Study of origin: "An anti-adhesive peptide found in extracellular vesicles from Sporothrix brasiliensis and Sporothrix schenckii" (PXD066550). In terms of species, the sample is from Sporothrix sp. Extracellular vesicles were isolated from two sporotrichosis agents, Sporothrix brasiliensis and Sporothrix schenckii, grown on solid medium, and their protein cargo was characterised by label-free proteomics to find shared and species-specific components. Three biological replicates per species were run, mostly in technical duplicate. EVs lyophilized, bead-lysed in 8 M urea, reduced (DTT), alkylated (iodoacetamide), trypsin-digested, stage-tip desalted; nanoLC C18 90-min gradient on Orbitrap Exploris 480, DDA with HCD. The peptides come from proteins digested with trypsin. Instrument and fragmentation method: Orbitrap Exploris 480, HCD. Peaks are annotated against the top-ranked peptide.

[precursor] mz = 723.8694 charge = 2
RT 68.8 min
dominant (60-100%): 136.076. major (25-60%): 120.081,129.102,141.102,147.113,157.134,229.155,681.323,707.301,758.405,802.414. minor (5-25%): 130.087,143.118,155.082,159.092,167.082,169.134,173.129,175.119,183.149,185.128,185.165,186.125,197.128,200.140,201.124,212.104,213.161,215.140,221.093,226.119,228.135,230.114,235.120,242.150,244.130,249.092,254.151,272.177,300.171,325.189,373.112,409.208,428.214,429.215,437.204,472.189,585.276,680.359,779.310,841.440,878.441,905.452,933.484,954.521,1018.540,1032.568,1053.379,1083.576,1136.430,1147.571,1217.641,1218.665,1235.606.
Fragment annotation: 147.113 = y(1), 758.405 = y(7), 905.452 = y(8), 1018.540 = y(9), 1147.571 = y(10), 300.171 = b(2), 429.215 = b(3), 129.102 = y(1)-H2O, 130.087 = y(1)-NH3, 841.440 = y(8)-CH4SO, 1083.576 = y(10)-CH4SO, 272.177 = a(2), 159.092 = imm. W
First choice: IWELM(ox)PQADSIK, strong, 90%
PTMs: oxidation on M5
Molecular formula: C65H103N15O20S
Mass error: +1.2 ppm
Share of listed intensity explained: 21%
Cleavages seen: 5 of 11
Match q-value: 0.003
Observed mass: 1445.724 Da
Residues the ladder does not order: I1-W2, P6-I11